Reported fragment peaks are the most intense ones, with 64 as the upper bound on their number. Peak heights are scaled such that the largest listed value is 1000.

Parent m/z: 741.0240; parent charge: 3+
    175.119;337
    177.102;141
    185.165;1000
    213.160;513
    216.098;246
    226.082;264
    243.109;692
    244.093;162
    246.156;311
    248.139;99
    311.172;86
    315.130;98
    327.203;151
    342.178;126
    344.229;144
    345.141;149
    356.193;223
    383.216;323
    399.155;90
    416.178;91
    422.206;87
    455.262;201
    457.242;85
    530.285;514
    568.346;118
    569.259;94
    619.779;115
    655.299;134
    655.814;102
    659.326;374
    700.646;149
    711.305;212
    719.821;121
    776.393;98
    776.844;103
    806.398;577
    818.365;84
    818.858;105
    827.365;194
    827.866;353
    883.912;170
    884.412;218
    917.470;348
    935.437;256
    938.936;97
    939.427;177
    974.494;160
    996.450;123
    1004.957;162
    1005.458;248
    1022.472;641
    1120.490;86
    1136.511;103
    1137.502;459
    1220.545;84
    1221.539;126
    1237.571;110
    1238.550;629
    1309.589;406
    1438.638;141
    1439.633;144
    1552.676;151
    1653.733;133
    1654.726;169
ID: IVNQLTNEATN(+0.98)SEFEFHAR 99%
Mods: deamidation on N11
Formula: C96H145N27O34
Calculated mass: 2220.0447 Da
Explained intensity: 88%
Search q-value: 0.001
Measured neutral mass: 2220.050 Da
Ions assigned: y1 at 175.12, a2 at 185.17, b2 at 213.16, internal TN at 216.10, internal NE-H2O at 226.08, internal NQ at 243.11, internal NE at 244.09, y2 at 246.16, internal NEA at 315.13, b3 at 327.20, internal VNQ at 342.18, internal TNE at 345.14, internal NQL at 356.19, y3 at 383.22, internal TNEA at 416.18, b4 at 455.26, internal NQLT at 457.24, y4 at 530.29, b5 at 568.35, y9^2 at 569.26, y10^2 at 619.78, y11^2 at 655.30, y5 at 659.33, y12-NH3^2 at 711.31, y12^2 at 719.82, y13^2 at 776.84, y6 at 806.40, y14-H2O^2 at 818.37, y14-NH3^2 at 818.86, y14^2 at 827.37, y14^2 isotope at 827.87, y15^2 at 883.91, y15^2 isotope at 884.41, y7 at 935.44, y16-H2O^2 at 938.94, y16-NH3^2 at 939.43, y17-NH3^2 at 996.45, y17^2 at 1004.96, y8-NH3 at 1005.46, y8 at 1022.47, y9-NH3 at 1120.49, y9 at 1137.50, y10-H2O at 1220.55, y10-NH3 at 1221.54, y10 at 1238.55, y11 at 1309.59, y12 at 1438.64, y12 isotope at 1439.63, y13 at 1552.68, y14 at 1653.73, y14 isotope at 1654.73

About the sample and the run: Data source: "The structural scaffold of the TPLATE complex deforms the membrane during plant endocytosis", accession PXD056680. Organism of origin: Arabidopsis thaliana. The study determines the structure and flexibility of the plant TPLATE endocytic complex by integrative structural approaches including crosslinking mass spectrometry. The sample was digested using trypsin.